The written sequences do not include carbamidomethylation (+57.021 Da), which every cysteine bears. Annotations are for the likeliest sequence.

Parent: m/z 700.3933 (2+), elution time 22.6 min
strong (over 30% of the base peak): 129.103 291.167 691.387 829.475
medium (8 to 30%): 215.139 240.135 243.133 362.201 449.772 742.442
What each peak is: 291.17 y3, 362.20 y4, 742.44 y8, 829.48 y9, 243.13 b2, 129.10 y1-H2O, 215.14 a2, 691.39 parent-H2O(2+)
Rank 1: EIAEKSPLAVAGSK, probability 0.90
Modified residues: none
Share of listed intensity explained: 90%
Bonds covered: 5 of 13
Protein: Delta 3,5-delta2,4-dienoyl-CoA isomerase (CCNA_00358, A0A0H3C541)
Protein positions: 217-230
Precursor neutral mass: 1398.772 Da

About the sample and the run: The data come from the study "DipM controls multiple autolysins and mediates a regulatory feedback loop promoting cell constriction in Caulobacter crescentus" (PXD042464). The sample comes from Caulobacter vibrioides. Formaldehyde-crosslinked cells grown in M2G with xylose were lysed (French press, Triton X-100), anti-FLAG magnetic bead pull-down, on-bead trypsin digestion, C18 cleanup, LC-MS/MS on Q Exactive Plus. Cleaved with trypsin. Acquisition: HCD on Q Exactive Plus.